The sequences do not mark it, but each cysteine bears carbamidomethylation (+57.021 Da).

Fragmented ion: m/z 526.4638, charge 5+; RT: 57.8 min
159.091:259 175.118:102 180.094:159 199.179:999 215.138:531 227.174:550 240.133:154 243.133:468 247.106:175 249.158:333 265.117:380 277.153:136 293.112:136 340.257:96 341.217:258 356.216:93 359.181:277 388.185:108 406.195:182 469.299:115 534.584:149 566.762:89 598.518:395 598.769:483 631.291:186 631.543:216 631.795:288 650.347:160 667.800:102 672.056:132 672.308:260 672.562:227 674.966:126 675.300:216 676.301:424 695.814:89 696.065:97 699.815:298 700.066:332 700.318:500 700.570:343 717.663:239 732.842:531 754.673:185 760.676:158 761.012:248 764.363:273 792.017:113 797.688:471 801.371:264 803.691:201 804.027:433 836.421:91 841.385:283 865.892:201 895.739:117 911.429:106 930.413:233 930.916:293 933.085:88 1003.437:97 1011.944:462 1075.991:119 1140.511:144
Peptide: SSKYIAWPLQGWQATFGGGDHPPK (possible)
Neutral mass: 2627.283 Da
Explained peaks: y8 (764.363), Imm-W (159.091), y3 (341.217), b6 (650.347), y9 (911.429), b7 (836.421)

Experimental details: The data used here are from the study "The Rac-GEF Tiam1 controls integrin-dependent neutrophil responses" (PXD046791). Derived from Mus musculus. Recorded for this sample: material: neutrophils; treatment: fMLP; bait GST-Rac1-G15A; extract: GST-Rac1-G15A pull-down, high-pH reversed-phase fractions. Digestion enzyme: trypsin. Data were collected with HCD fragmentation on Orbitrap Fusion Lumos.